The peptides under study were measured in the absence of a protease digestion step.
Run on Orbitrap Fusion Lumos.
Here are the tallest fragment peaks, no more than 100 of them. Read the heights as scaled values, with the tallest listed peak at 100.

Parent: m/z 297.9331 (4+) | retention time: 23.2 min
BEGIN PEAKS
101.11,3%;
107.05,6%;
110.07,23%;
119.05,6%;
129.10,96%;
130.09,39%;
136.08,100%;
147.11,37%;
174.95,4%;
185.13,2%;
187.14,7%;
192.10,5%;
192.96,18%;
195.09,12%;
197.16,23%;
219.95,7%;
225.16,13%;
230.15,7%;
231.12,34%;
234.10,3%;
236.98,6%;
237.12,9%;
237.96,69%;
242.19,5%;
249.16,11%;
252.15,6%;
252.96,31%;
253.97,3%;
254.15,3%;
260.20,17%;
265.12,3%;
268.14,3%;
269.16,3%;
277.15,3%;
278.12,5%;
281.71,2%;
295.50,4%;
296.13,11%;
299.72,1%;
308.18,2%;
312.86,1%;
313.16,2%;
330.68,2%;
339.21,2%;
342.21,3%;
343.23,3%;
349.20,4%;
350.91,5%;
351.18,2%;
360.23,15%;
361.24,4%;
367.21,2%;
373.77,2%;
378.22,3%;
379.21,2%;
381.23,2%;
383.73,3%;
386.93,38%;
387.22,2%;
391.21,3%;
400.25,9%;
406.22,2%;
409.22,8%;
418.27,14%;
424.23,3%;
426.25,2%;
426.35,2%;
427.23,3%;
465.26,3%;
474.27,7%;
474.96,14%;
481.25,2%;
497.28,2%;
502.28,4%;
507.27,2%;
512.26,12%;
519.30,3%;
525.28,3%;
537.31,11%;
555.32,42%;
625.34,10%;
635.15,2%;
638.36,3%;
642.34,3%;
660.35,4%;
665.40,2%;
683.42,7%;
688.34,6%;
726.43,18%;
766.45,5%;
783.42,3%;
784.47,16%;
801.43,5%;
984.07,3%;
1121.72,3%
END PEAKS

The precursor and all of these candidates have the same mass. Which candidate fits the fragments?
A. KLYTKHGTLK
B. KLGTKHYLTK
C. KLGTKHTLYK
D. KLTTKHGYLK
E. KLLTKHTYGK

Choice A (KLYTKHGTLK). Matched fragment ions of the b and y series: 11 for A, 6 for B, 7 for C, 8 for D and 5 for E.

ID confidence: 99%
Peaks accounted for:
m/z 101.11: a(1)
m/z 110.07: imm. H
m/z 129.10: y(1)-H2O
m/z 130.09: y(1)-NH3
m/z 136.08: imm. Y
m/z 147.11: y(1)
m/z 225.16: b(2)-NH3
m/z 242.19: b(2)
m/z 260.20: y(2)
m/z 269.16: y(5)-H2O++
m/z 278.12: HGT-H2O internal
m/z 296.13: HGT internal
m/z 342.21: y(6)++
m/z 343.23: y(3)-H2O
m/z 349.20: TKH-H2O internal
m/z 361.24: y(3)
m/z 367.21: TKH internal
m/z 383.73: y(7)-H2O++
m/z 400.25: y(4)-H2O
m/z 406.22: b(7)-NH3++
m/z 409.22: HGTL internal
m/z 418.27: y(4)
m/z 424.23: TKHG internal
m/z 465.26: b(8)++
m/z 474.27: y(8)++
m/z 537.31: y(5)-H2O
m/z 555.32: y(5)
m/z 665.40: y(6)-H2O
m/z 683.42: y(6)
m/z 766.45: y(7)-H2O
m/z 784.47: y(7)